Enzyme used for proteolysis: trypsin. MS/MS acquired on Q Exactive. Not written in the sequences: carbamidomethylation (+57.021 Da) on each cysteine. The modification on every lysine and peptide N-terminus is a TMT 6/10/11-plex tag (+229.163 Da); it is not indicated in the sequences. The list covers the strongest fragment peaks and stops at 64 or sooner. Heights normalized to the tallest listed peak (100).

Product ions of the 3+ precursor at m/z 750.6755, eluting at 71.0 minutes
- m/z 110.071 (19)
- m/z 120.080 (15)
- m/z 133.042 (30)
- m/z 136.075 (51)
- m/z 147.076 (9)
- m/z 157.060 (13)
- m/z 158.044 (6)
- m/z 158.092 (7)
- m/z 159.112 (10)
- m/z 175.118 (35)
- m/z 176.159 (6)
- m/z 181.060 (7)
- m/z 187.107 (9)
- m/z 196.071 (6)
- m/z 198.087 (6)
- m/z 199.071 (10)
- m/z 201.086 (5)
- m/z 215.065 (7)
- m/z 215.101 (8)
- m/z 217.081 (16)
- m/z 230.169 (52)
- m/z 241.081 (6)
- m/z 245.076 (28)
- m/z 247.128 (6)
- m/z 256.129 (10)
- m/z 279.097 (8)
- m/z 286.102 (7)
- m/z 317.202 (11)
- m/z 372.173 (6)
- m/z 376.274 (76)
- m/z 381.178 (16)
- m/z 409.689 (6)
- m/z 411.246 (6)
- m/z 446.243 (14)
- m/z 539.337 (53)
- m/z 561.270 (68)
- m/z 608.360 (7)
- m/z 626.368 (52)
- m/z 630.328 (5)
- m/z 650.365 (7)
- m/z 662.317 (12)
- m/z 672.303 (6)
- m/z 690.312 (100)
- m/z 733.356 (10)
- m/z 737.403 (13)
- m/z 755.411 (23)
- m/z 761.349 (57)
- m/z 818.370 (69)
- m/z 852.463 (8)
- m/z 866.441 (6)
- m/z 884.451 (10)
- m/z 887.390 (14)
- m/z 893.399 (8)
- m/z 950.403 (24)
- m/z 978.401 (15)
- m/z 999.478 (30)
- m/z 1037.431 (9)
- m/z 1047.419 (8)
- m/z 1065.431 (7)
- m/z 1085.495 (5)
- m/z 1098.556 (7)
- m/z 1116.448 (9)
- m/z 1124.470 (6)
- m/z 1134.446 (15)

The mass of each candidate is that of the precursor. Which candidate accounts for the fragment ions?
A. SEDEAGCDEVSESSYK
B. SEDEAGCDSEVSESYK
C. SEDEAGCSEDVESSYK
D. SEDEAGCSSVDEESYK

Select D (SEDEAGCSSVDEESYK). Matched fragment ions of the b and y series: 10 for A, 11 for B, 11 for C and 15 for D.

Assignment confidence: 0.99
Peak annotations: 133.042 immonium C(cam) | 136.075 immonium Y | 159.112 internal SV-CO | 187.107 internal SV | 199.071 internal ES-H2O | 201.086 internal EA | 215.101 internal VD | 217.081 internal ES | 230.169 whole tag | 245.076 internal ED | 317.202 b1 | 376.274 y1 | 446.243 b2 | 539.337 y2 | 561.270 b3 | 608.360 y3-H2O | 626.368 y3 | 662.317 a4 | 672.303 b4-H2O | 690.312 b4 | 733.356 a5 | 737.403 y4-H2O | 755.411 y4 | 761.349 b5 | 818.370 b6 | 866.441 y5-H2O | 884.451 y5 | 950.403 a7 | 978.401 b7 | 999.478 y6 | 1037.431 a8 | 1047.419 b8-H2O | 1065.431 b8 | 1098.556 y7 | 1134.446 b9-H2O